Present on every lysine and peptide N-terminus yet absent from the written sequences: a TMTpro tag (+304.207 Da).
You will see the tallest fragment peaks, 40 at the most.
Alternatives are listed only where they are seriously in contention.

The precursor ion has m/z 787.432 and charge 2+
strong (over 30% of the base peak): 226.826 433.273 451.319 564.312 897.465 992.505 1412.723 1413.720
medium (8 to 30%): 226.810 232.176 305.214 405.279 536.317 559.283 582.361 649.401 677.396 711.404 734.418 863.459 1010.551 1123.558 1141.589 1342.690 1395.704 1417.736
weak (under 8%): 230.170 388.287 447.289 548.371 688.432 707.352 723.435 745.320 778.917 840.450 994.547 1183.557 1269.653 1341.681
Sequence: QMLGEEMK [99%]
Modified residues: only the fixed ones | Molecular formula: C55[13C]14H118N12[15N]4O20S2 | Calculated monoisotopic mass: 1572.8501 Da | Share of listed intensity explained: 50% | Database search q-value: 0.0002 | Order taken from the database: none
Fragment matches:
y1	451.319
y2	582.361
y3	711.404
y4	840.450
y5	897.465
y6	1010.551
y7	1141.589
b1	433.273
b2	564.312
b3	677.396
b4	734.418
b5	863.459
b6	992.505
a1	405.279
a2	536.317
a3	649.401
precursor-17^2	778.917
cleaved tag	305.214

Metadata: Cleavage enzyme: trypsin. These spectra were measured on Orbitrap Fusion Lumos.